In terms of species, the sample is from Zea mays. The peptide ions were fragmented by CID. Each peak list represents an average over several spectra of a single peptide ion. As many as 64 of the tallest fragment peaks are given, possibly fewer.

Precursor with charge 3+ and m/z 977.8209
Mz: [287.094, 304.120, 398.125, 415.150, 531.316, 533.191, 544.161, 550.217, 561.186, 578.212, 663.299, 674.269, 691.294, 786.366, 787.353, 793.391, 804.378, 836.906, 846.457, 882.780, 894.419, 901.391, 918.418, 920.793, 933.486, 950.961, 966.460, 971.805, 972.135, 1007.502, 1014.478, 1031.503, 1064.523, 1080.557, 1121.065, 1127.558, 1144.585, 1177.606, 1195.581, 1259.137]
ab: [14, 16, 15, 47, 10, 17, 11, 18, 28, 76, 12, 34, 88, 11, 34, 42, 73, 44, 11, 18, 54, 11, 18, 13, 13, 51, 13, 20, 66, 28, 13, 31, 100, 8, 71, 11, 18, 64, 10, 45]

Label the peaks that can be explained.
531.316 [y5]; 846.457 [y8 +SEV]; 933.486 [y9 +S]; 1080.557 [y10 +F]; 1195.581 [y11 +D]; 793.391 [y15^2]; 836.906 [y16^2 +S]; 894.419 [y17^2 +D]; 950.961 [y18^2 +I]; 1007.502 [y19^2 +L]; 1064.523 [y20^2 +N]; 1121.065 [y21^2 +I]; 1177.606 [y22^2 +L]; 1259.137 [y23^2 +Y]; 287.094 [b3 +DGN]; 415.150 [b4 +Q]; 578.212 [b5 +Y]; 691.294 [b6 +L]; 804.378 [b7 +I]; 918.418 [b8 +N]; 1031.503 [b9 +L]; 1144.585 [b10 +I]; 398.125 [b4-NH3]; 561.186 [b5-NH3]; 674.269 [b6-NH3]; 786.366 [b7-H2O]; 787.353 [b7-NH3]; 901.391 [b8-NH3]; 1014.478 [b9-NH3]; 1127.558 [b10-NH3]; 550.217 [a5]; 663.299 [a6]; 971.805 [precursor-H2O^3]; 972.135 [precursor-NH3^3]

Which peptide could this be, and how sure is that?
DGNQYLINLIDSPGHVDFSSEVTAALR [confident]